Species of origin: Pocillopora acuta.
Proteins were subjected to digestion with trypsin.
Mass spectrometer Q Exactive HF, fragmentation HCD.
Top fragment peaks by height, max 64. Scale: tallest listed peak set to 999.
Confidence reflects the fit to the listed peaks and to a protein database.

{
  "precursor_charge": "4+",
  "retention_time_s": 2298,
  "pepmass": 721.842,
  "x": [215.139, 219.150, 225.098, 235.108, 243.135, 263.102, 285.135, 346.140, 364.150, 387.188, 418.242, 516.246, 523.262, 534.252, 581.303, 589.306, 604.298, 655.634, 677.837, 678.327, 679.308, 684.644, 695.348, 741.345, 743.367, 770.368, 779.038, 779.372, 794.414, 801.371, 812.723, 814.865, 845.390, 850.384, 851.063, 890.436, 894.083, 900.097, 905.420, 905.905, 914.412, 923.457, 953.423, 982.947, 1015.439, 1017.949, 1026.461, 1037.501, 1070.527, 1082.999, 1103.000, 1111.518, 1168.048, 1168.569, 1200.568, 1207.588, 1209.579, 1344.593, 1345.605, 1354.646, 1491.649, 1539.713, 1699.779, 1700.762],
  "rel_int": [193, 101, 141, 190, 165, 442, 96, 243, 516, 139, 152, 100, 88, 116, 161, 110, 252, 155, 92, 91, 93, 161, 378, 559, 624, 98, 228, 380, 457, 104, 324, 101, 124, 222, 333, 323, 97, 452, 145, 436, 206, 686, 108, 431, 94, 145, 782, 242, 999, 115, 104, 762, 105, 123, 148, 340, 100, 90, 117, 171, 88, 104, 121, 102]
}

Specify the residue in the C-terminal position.
Arginine, symbol R.

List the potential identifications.
#1 SVFDTIGISHQC[Carbamidomethyl]GQFHFEVNYGSVR, probability 99%

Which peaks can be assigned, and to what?
215.139 (int. TI); 225.098 (int. SH); 235.108 (int. FD-CO); 263.102 (int. FD); 285.135 (int. FH); 346.140 (int. FDT-H2O); 364.150 (int. FDT); 387.188 (int. DTIG); 418.242 (y4); 581.303 (y5); 604.298 (y10²⁺); 655.634 (y16³⁺); 677.837 (y11²⁺); 678.327 (y6-NH3); 684.644 (y17³⁺); 695.348 (y6); 741.345 (y19³⁺); 770.368 (y13²⁺); 779.038 (y20³⁺); 779.372 (y20³⁺ M+1); 794.414 (y7); 812.723 (y21³⁺); 850.384 (y14²⁺); 851.063 (y22³⁺); 900.097 (y23³⁺); 905.420 (y15-H2O²⁺); 905.905 (y15-NH3²⁺); 914.412 (y15²⁺); 923.457 (y8); 982.947 (y16²⁺); 1017.949 (y17-NH3²⁺); 1026.461 (y17²⁺); 1070.527 (y9); 1082.999 (y18²⁺); 1103.000 (y19-NH3²⁺); 1111.518 (y19²⁺); 1168.048 (y20²⁺); 1168.569 (b11-NH3); 1207.588 (y10); 1209.579 (y21-H2O²⁺); 1345.605 (b12); 1354.646 (y11); 1539.713 (y13); 1699.779 (y14)